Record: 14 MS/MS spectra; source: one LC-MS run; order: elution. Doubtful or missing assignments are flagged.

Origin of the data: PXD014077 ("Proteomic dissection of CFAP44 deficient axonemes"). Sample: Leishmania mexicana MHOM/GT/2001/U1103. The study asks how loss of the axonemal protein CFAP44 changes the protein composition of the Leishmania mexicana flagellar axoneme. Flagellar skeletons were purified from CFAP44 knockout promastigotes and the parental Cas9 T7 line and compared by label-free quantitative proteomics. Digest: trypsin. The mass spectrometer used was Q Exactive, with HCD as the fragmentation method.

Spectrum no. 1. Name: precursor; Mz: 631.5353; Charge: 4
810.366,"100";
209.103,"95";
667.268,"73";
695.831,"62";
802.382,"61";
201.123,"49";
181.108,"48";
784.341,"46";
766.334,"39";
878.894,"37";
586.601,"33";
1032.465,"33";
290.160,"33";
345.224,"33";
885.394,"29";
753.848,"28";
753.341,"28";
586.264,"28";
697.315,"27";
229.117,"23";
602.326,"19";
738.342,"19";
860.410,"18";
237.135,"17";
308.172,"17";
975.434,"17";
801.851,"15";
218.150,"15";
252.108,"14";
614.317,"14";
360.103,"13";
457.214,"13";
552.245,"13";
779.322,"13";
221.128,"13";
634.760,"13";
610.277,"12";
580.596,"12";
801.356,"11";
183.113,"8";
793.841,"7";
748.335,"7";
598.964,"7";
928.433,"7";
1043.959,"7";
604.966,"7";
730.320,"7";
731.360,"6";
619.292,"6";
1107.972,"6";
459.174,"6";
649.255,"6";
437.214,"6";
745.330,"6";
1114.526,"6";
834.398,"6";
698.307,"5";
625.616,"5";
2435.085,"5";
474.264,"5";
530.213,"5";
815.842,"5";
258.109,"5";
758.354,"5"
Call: HAVEDDVHNDSATRDEEQEGLR isolated at M+1
Assignment confidence: near certain, 99%
Formula: C100H156N34O43 | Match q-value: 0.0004 | Species: Leishmania mexicana | Order not shown by the fragments: H1-A2, S11-R14, G20-R22
Ions assigned: 345.22 is y3 +GLR, 474.26 is y4 +E, 602.33 is y5 +Q, 731.36 is y6 +E, 860.41 is y7 +E, 975.43 is y8 +D, 695.83 is y12++, 753.34 is y13++ +D, 810.37 is y14++ +N, 878.89 is y15++ +H, 586.26 is y15+++, 928.43 is y16++ +V, 619.29 is y16+++, 1107.97 is y19++ +EDD, 209.10 is b2 +HA, 308.17 is b3 +V, 437.21 is b4 +E, 552.25 is b5 +D, 667.27 is b6 +D, 766.33 is b7 +V, 801.36 is y14-H2O++, 801.85 is y14-NH3++, 290.16 is b3-H2O, 649.26 is b6-H2O, 748.34 is b7-H2O, 885.39 is b8-H2O, 181.11 is a2, 738.34 is a7, 201.12 is int(VE-CO), 229.12 is int(VE), 237.14 is int(VH), 252.11 is int(HN), 258.11 is int(EQ), 360.10 is int(EDD), 459.17 is int(VEDD), 586.60 is y15+++ isotope, 753.85 is y13++ isotope

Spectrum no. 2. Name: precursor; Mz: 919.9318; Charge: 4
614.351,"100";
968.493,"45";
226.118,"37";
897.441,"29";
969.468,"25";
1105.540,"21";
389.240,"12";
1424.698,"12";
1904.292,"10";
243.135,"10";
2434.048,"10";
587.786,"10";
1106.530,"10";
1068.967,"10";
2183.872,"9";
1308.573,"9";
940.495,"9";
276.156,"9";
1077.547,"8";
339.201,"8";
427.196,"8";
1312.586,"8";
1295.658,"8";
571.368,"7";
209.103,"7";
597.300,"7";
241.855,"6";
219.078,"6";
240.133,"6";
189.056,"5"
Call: EQGPSRLEAHSMTNESPSNQAHEQSSLEPQLEK isolated at M+1
Assignment confidence: toss-up, 55%
Runners-up: another sequence or form [toss-up, 45%]
Ions assigned: 276.16 is y2 +EK, 389.24 is y3 +L, 614.35 is y5 +PQ, 1424.70 is y12, 897.44 is b8, 1105.54 is b10 +AH, 587.79 is b11-H2O++, 1077.55 is a10, 209.10 is int(AH), 219.08 is int(SM), 226.12 is int(PQ), 243.14 is int(LE), 339.20 is int(PQL), 427.20 is int(PSNQ)

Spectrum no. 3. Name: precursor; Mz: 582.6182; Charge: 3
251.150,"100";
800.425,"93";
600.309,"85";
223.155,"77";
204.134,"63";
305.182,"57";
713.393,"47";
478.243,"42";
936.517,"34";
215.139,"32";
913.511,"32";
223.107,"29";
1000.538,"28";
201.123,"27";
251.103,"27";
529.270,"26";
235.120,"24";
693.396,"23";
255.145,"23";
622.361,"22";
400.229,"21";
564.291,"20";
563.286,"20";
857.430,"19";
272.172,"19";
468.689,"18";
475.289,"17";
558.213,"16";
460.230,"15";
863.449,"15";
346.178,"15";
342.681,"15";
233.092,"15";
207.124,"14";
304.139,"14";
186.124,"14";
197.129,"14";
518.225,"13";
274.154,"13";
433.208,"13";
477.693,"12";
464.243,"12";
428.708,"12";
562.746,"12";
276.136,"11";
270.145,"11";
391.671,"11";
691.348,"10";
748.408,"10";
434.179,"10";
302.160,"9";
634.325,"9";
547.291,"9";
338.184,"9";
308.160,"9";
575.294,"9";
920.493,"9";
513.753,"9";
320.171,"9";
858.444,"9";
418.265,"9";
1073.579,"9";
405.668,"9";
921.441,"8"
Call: HLSAS[+79.9663]PHGSVAFGLTGK
Assignment confidence: very likely, 85%
Runners-up: HLS[+79.9663]ASPHGSVAFGLTGK [long shot, 5%]
Same sequence; the site is what is uncertain.
Formula: C74H117N22O25P | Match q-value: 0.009 | Species: Leishmania mexicana | Order not shown by the fragments: H1-L2, A4-P6, G16-K17
Ions assigned, assuming the first: 204.13 is y2 +GK, 305.18 is y3 +T, 418.27 is y4 +L, 475.29 is y5 +G, 622.36 is y6 +F, 693.40 is y7 +A, 936.52 is y10 +GSV, 1073.58 is y11 +H, 251.15 is b2 +HL, 338.18 is b3 +S, 405.67 is b7++, 434.18 is b8++ +G, 477.69 is b9++ +S, 562.75 is b11++ +VA, 186.12 is y2-H2O, 201.12 is y4-NH3++, 320.17 is b3-H2O, 478.24 is b5-H3PO4, 558.21 is b5-H2O, 575.29 is b6-H3PO4, 428.71 is b9-H3PO4++, 468.69 is b9-H2O++, 518.23 is b10-H2O++, 513.75 is b11-H3PO4++, 223.16 is a2, 197.13 is int(LT-H2O), 207.12 is int(PH-CO), 215.14 is int(LT), 235.12 is int(PH), 276.14 is int(AFG)

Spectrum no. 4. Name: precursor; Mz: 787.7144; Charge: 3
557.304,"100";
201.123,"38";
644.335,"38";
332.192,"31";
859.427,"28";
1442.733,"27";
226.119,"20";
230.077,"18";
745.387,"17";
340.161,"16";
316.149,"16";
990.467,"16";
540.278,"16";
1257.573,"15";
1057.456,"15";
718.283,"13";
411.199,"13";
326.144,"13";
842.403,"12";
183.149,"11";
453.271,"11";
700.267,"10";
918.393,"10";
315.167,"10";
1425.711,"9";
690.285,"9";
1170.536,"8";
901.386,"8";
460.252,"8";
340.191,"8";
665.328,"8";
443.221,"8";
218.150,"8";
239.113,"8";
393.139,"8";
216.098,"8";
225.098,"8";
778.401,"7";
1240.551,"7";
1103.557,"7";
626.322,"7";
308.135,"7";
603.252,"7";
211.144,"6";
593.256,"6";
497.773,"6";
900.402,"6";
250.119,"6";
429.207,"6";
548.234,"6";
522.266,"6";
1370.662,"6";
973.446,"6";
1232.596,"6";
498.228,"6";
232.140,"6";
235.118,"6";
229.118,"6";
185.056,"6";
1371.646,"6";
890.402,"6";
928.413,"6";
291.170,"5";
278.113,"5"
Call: SLDNYSTHPIELMNTSPQNAK isolated at M+1
Assignment confidence: near certain, 99%
Formula: C100H158N28O36S | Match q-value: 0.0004 | Species: Leishmania mexicana | Order not shown by the fragments: S1-L2, N4-Y5, S6-H8, P9-I10, A20-K21
Ions assigned: 218.15 is y2 +AK, 332.19 is y3 +N, 460.25 is y4 +Q, 557.30 is y5 +P, 644.34 is y6 +S, 745.39 is y7 +T, 859.43 is y8 +N, 990.47 is y9 +M, 1103.56 is y10 +L, 1232.60 is y11 +E, 1442.73 is y13 +PI, 201.12 is b2 +SL, 316.15 is b3 +D, 593.26 is b5 +NY, 918.39 is b8 +STH, 1257.57 is b11 +PIE, 1370.66 is b12 +L, 315.17 is y3-NH3, 443.22 is y4-NH3, 540.28 is y5-NH3, 626.32 is y6-H2O, 842.40 is y8-NH3, 973.45 is y9-NH3, 1425.71 is y13-NH3, 1240.55 is b11-NH3, 890.40 is a8, 183.15 is int(PI-CO), 211.14 is int(PI), 216.10 is int(NT), 226.12 is int(PQ), 229.12 is int(LD), 230.08 is int(DN), 235.12 is int(HP), 239.11 is int(TH), 250.12 is int(NY-CO), 278.11 is int(NY), 308.14 is int(STH-H2O), 326.14 is int(STH), 340.16 is int(PQN), 393.14 is int(DNY), 411.20 is int(PQNA), 453.27 is int(PIEL)

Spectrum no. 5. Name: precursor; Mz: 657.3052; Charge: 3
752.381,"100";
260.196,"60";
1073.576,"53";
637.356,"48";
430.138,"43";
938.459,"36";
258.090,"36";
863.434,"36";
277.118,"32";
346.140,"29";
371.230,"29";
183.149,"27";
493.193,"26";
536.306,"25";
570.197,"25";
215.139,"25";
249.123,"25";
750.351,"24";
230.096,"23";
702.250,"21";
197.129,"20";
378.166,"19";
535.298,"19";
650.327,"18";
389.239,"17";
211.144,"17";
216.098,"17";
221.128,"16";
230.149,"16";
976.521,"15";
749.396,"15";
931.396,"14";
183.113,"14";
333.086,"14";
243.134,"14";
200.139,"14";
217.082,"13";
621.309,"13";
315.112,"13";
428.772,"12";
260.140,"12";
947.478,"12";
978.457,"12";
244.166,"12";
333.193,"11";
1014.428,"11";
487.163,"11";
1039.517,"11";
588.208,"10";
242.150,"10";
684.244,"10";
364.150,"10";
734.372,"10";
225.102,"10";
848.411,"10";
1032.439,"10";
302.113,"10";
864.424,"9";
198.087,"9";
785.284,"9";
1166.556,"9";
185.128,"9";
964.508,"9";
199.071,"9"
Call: KTPC[+57.0215]GN[+0.9840]GTNTWDTFELK
Assignment confidence: likely, 75%
Runners-up: KTPC[+57.0215]GNGTN[+0.9840]TWDTFELK [long shot, 15%]
Same sequence; the site is what is uncertain.
Species: Leishmania mexicana
Ions assigned, assuming the first: 260.20 is y2 +LK, 389.24 is y3 +E, 536.31 is y4 +F, 637.36 is y5 +T, 752.38 is y6 +D, 938.46 is y7 +W, 230.15 is b2 +KT, 931.40 is b9, 1032.44 is b10 +T, 371.23 is y3-H2O, 734.37 is y6-H2O, 1014.43 is b10-H2O, 315.11 is int(PC[+57.0215]G), 333.09 is int(C[+57.0215]GN[+0.9840]), 346.14 is int(DTF-H2O), 364.15 is int(DTF), 378.17 is int(TFE), 430.14 is int(PC[+57.0215]GN[+0.9840]), 487.16 is int(PC[+57.0215]GN[+0.9840]G), 493.19 is int(DTFE), 588.21 is int(PC[+57.0215]GN[+0.9840]GT)

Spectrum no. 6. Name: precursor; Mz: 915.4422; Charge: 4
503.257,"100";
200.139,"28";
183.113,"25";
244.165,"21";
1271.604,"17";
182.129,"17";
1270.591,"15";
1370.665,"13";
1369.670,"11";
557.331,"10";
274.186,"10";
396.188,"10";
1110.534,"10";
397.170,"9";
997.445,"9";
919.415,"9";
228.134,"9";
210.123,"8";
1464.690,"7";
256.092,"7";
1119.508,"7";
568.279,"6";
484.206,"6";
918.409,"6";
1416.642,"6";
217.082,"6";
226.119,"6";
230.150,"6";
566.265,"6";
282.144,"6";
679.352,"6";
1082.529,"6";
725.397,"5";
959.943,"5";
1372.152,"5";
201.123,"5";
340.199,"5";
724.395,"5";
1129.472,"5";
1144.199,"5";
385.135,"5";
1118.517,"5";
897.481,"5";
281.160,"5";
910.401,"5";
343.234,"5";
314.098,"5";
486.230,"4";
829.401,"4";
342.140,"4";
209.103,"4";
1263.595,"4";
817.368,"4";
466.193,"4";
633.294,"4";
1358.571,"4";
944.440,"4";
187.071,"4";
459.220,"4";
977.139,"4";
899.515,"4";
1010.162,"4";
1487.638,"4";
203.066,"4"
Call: QVADSEVTAAAYTFRQPPQGFQEPTYRDPSSGR isolated at M+2
Assignment confidence: toss-up, 60%
Runners-up: another sequence or form [toss-up, 40%]
Ions assigned: 503.26 is y5, 568.28 is y10++, 959.94 is y17++, 1464.69 is y26++, 228.13 is b2 +QV, 486.23 is y5-NH3, 1118.52 is y10-NH3, 1369.67 is y24-H2O++, 210.12 is b2-H2O, 281.16 is b3-H2O, 282.14 is b3-NH3, 396.19 is b4-H2O, 397.17 is b4-NH3, 484.21 is b5-NH3, 200.14 is a2, 633.29 is int(PTYRD)

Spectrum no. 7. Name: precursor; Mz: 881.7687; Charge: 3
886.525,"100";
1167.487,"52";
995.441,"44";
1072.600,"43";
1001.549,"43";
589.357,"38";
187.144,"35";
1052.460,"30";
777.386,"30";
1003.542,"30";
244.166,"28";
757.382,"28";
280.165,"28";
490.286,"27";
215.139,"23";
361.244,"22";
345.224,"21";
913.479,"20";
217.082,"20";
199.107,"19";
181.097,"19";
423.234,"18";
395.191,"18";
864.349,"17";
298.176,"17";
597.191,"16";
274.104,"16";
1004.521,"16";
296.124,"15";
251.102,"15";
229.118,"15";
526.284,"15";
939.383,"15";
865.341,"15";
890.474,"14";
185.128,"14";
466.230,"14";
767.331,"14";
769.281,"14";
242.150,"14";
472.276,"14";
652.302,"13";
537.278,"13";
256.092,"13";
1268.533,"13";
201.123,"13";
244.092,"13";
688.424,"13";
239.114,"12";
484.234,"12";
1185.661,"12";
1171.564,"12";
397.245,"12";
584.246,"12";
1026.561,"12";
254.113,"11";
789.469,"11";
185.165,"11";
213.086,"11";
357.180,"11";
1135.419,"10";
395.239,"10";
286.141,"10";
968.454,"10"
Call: IATHNDDDLGDTSTLADPTVVETLK isolated at M+2
Assignment confidence: near certain, 99%
Formula: C111H181N29O45 | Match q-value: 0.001 | Species: Leishmania mexicana | Order not shown by the fragments: I1-A2, T3-H4, D8-L9, S13-T14, L15-A16, T23-K25
Ions assigned: 361.24 is y3 +TLK, 490.29 is y4 +E, 589.36 is y5 +V, 688.42 is y6 +V, 789.47 is y7 +T, 395.24 is y7++, 886.53 is y8 +P, 1001.55 is y9 +D, 1185.66 is y11 +LA, 185.13 is b2 +IA, 423.23 is b4 +TH, 537.28 is b5 +N, 652.30 is b6 +D, 767.33 is b7 +D, 995.44 is b9 +DL, 1052.46 is b10 +G, 1167.49 is b11 +D, 584.25 is b11++, 1268.53 is b12 +T, 472.28 is y4-H2O, 864.35 is b8-H2O, 865.34 is b8-NH3, 181.10 is int(PT-H2O), 187.14 is int(TL-CO), 199.11 is int(PT), 201.12 is int(TV), 213.09 is int(DP), 215.14 is int(TL), 217.08 is int(DT), 229.12 is int(DL), 239.11 is int(TH), 256.09 is int(GDT-H2O), 274.10 is int(GDT), 280.17 is int(PTV-H2O), 286.14 is int(DLG), 298.18 is int(PTV), 397.25 is int(PTVV), 526.28 is int(PTVVE)

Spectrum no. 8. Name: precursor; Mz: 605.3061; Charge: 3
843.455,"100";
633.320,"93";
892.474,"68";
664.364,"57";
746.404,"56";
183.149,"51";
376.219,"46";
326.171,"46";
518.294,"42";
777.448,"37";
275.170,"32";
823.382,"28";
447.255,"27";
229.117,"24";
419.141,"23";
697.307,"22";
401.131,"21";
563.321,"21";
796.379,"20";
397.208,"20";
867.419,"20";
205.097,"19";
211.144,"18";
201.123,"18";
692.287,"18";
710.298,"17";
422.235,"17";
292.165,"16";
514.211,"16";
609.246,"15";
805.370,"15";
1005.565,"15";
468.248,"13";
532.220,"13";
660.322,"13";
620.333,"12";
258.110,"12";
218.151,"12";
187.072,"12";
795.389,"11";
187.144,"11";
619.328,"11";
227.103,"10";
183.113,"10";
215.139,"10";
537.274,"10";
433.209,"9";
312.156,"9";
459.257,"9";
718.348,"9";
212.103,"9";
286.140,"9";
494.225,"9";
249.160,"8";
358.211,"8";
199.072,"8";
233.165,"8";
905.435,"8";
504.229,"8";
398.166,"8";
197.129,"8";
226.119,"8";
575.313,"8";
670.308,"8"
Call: YKSDDTLFPLDAATGAK isolated at M+1
Assignment confidence: near certain, 99%
Formula: C81H125N19O28 | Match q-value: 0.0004 | Species: Leishmania mexicana | Order not shown by the fragments: Y1-K2, S3-D4, A16-K17
Ions assigned: 218.15 is y2 +AK, 275.17 is y3 +G, 376.22 is y4 +T, 447.26 is y5 +A, 518.29 is y6 +A, 633.32 is y7 +D, 746.40 is y8 +L, 843.46 is y9 +P, 422.24 is y9++, 292.17 is b2 +YK, 494.23 is b4 +SD, 609.25 is b5 +D, 710.30 is b6 +T, 823.38 is b7 +L, 201.12 is y2-NH3, 358.21 is y4-H2O, 692.29 is b6-H2O, 805.37 is b7-H2O, 795.39 is a7, 183.15 is int(PL-CO), 187.07 is int(DA), 187.14 is int(TL-CO), 197.13 is int(TL-H2O), 211.14 is int(PL), 215.14 is int(TL), 229.12 is int(LD), 258.11 is int(DAA), 326.17 is int(PLD), 397.21 is int(PLDA), 419.14 is int(SDDT), 459.26 is int(TLFP), 468.25 is int(PLDAA)

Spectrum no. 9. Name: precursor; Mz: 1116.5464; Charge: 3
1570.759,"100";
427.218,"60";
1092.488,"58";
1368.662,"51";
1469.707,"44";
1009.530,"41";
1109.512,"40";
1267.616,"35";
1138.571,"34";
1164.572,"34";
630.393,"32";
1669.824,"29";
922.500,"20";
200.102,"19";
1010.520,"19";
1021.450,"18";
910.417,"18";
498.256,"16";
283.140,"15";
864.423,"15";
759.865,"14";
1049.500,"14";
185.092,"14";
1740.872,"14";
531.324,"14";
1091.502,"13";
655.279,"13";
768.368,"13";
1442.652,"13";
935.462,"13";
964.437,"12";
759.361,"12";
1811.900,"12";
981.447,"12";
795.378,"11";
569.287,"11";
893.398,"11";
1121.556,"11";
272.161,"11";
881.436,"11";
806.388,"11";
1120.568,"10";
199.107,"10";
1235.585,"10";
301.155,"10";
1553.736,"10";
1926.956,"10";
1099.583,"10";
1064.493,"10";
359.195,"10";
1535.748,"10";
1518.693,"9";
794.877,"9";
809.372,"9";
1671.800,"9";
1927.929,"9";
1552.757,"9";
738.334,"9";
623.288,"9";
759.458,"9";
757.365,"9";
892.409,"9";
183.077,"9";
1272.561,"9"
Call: QATWNATHAGAPTLDAAVTTTEESYEVRVEK isolated at M+1
Assignment confidence: near certain, 99%
Formula: C144H224N40O52 | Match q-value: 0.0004 | Species: Leishmania mexicana | Order not shown by the fragments: Q1-A2, W4-H8, G10-A11, P12-D15, Y25-E26, R28-K31
Ions assigned: 531.32 is y4, 630.39 is y5 +V, 922.50 is y7 +YE, 1009.53 is y8 +S, 1138.57 is y9 +E, 1267.62 is y10 +E, 1368.66 is y11 +T, 1469.71 is y12 +T, 1570.76 is y13 +T, 1669.82 is y14 +V, 1740.87 is y15 +A, 1811.90 is y16 +A, 200.10 is b2 +QA, 301.16 is b3 +T, 910.42 is b8, 981.45 is b9 +A, 1109.51 is b11 +GA, 768.37 is b15++, 1120.57 is y9-H2O, 1121.56 is y9-NH3, 1552.76 is y13-H2O, 1553.74 is y13-NH3, 183.08 is b2-NH3, 283.14 is b3-H2O, 655.28 is b6-NH3, 892.41 is b8-H2O, 893.40 is b8-NH3, 964.44 is b9-NH3, 1021.45 is b10-NH3, 1091.50 is b11-H2O, 1092.49 is b11-NH3, 1518.69 is b15-NH3, 759.36 is b15-H2O++, 794.88 is b16-H2O++, 795.38 is b16-NH3++, 199.11 is int(PT), 272.16 is int(AVT), 427.22 is int(PTLD), 498.26 is int(PTLDA), 759.87 is b15-H2O++ isotope

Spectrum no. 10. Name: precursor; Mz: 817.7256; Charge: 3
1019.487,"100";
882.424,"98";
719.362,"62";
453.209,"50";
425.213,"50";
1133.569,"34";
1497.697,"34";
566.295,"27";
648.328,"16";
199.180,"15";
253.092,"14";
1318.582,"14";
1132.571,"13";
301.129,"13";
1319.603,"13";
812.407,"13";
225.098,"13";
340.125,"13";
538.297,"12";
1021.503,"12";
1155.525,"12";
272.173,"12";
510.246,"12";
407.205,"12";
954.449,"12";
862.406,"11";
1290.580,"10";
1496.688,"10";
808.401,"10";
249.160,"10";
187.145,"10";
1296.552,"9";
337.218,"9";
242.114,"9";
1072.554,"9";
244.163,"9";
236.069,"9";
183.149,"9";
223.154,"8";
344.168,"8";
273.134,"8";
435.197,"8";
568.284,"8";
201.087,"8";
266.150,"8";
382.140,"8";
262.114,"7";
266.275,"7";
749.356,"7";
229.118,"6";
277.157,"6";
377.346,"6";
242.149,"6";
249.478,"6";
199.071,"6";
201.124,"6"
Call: LSDHISTAESGGYIHYATWWR isolated at M+1
Assignment confidence: near certain, 99%
Formula: C112H156N30O33 | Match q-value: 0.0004 | Species: Leishmania mexicana | Order not shown by the fragments: L1-S2, D3-H4, S6-E9, S10-G12, T18-R21
Ions assigned: 648.33 is y4, 719.36 is y5 +A, 882.42 is y6 +Y, 1019.49 is y7 +H, 510.25 is y7++, 1132.57 is y8 +I, 1496.69 is y12, 201.12 is b2 +LS, 453.21 is b4 +DH, 566.30 is b5 +I, 954.45 is b9, 1155.53 is b12 +SGG, 1318.58 is b13 +Y, 344.17 is y2-NH3, 435.20 is b4-H2O, 425.21 is a4, 538.30 is a5, 201.09 is int(AE), 225.10 is int(DH-CO), 249.16 is int(YI-CO), 253.09 is int(DH), 273.13 is int(HY-CO), 277.16 is int(YI), 301.13 is int(HY), 340.13 is int(SDH), 1133.57 is y8 isotope, 1497.70 is y12 isotope

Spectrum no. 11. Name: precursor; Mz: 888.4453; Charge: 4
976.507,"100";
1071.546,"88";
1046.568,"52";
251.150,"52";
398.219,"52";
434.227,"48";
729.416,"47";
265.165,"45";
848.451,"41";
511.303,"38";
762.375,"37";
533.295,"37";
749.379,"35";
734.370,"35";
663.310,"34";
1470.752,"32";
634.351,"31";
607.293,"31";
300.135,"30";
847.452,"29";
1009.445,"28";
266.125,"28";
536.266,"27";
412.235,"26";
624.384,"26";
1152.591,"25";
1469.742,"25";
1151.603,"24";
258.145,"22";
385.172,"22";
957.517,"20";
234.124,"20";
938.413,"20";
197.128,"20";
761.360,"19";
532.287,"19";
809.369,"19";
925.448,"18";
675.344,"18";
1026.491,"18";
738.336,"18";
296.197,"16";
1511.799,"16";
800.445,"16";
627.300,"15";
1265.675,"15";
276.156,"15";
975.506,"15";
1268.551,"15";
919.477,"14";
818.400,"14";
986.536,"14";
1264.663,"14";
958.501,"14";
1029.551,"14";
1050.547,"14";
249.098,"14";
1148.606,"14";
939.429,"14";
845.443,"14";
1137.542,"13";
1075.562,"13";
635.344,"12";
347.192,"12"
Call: HQAAQAMAEAKPSAELETTIPAMVPEGLHEVYK isolated at M+3
Assignment confidence: very likely, 90%
Formula: C155H247N41O50S2 | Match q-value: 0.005 | Species: Leishmania mexicana | Order not shown by the fragments: H1-Q2, A3-A6, P12-E15, L16-I20, P21-V24, P25-E26, G27-L28, H29-K33
Ions assigned: 675.34 is y5, 845.44 is y7 +GL, 1071.55 is y9 +PE, 1469.74 is y13, 266.13 is b2 +HQ, 607.29 is b6, 738.34 is b7 +M, 809.37 is b8 +A, 938.41 is b9 +E, 1009.45 is b10 +A, 1137.54 is b11 +K, 761.36 is b15++, 1152.59 is y10-H2O, 249.10 is b2-NH3, 300.14 is int(PAM), 385.17 is int(PSAE), 627.30 is int(PSAELE), 663.31 is int(PEGLHE), 1470.75 is y13 isotope

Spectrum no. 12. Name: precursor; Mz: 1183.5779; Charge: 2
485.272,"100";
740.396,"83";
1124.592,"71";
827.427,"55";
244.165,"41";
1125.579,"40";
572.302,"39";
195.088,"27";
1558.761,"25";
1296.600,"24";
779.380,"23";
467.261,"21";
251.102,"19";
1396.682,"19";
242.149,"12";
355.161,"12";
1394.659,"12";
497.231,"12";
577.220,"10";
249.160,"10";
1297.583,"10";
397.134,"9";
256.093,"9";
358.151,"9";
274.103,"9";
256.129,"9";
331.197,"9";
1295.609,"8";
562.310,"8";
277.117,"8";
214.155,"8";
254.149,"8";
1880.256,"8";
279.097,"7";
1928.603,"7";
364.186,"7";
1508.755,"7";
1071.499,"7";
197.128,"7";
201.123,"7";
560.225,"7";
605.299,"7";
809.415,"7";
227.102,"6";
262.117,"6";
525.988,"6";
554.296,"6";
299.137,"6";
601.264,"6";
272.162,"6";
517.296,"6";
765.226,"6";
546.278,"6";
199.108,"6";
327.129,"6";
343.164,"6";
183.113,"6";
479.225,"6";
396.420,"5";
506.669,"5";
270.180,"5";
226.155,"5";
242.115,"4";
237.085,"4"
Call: GTDYLSAVGTFEPTVSPASPGSPK isolated at M+1
Assignment confidence: very likely, 90%
Formula: C105H161N25O37 | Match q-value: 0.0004 | Species: Leishmania mexicana | Order not shown by the fragments: G1-D3, Y4-V8, G9-E12, P13-V15, P17-A18, P20-G21, P23-K24
Ions assigned: 244.17 is y2 +PK, 331.20 is y3 +S, 485.27 is y5 +PG, 572.30 is y6 +S, 740.40 is y8 +PA, 827.43 is y9 +S, 1124.59 is y12 +PTV, 1558.76 is y16, 274.10 is b3 +GTD, 226.16 is y2-H2O, 467.26 is y5-H2O, 554.30 is y6-H2O, 809.42 is y9-H2O, 256.09 is b3-H2O, 183.11 is int(LS-H2O), 199.11 is int(PT), 201.12 is int(LS), 227.10 is int(EP), 242.12 is int(SPG), 251.10 is int(DY-CO), 254.15 is int(LSA-H2O), 256.13 is int(SPA), 272.16 is int(LSA), 277.12 is int(FE), 279.10 is int(DY), 364.19 is int(YLS), 497.23 is int(PASPGS)

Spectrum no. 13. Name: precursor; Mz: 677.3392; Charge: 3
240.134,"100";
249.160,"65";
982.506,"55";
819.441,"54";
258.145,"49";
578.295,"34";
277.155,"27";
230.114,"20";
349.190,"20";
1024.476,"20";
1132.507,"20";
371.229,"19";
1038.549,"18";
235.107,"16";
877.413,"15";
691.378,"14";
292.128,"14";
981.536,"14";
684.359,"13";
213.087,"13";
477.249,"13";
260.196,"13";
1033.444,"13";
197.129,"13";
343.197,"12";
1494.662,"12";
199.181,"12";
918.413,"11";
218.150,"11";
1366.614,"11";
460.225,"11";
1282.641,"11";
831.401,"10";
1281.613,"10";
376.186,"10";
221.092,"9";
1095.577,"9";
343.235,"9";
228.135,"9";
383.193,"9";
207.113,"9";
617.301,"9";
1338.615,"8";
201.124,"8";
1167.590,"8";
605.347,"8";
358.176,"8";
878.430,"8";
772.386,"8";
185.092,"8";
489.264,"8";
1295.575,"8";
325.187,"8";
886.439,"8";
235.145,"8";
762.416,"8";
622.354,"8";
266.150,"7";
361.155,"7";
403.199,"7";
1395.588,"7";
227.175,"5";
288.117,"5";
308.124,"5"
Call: SAESFLLN[+0.9840]EGPSLQMHLR
Assignment confidence: likely, 65%
Runners-up: SAESFLLNEGPSLQMHLR isolated at M+1 [long shot, 15%]; another sequence or form [long shot, 20%]
The extra dalton could be deamidation or an isotope peak.
Ions assigned, assuming the first: 684.36 is y5, 981.54 is y8 +PSL, 1038.55 is y9 +G, 1167.59 is y10 +E, 288.12 is b3 +SAE

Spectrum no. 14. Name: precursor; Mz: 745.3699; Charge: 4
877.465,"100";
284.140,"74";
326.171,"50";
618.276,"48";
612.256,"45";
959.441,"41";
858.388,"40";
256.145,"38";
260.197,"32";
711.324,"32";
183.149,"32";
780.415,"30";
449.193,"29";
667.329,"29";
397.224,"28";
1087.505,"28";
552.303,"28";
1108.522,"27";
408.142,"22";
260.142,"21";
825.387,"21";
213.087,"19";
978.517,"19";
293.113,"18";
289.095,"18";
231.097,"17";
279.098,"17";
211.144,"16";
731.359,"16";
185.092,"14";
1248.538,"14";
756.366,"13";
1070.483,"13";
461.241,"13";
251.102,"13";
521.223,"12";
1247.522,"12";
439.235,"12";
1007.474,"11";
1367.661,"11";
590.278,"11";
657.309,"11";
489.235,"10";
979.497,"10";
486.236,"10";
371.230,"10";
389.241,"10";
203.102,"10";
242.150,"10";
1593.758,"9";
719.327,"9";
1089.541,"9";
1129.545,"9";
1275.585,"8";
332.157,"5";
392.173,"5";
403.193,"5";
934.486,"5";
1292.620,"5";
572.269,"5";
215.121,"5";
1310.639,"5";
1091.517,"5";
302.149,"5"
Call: MKPWLMEVNHTPSFATETPLDYEIK isolated at M+1
Assignment confidence: very likely, 90%
Formula: C136H205N31O40S2 | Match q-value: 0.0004 | Species: Leishmania mexicana | Order not shown by the fragments: M1-K2, P3-N9, H10-T11, P12-E17, I24-K25
Ions assigned: 260.20 is y2 +IK, 389.24 is y3 +E, 552.30 is y4 +Y, 667.33 is y5 +D, 780.42 is y6 +L, 877.47 is y7 +P, 439.24 is y7++, 978.52 is y8 +T, 260.14 is b2 +MK, 1129.55 is b9, 1367.66 is b11 +HT, 371.23 is y3-H2O, 1089.54 is y9-H2O, 1593.76 is y14-NH3, 1087.51 is y19-NH3++, 326.17 is int(PLD), 397.22 is int(PWL), 408.14 is int(DYE), 489.24 is int(PLDY), 521.22 is int(LDYE), 618.28 is int(PLDYE), 657.31 is int(PWLME), 731.36 is int(PLDYEI)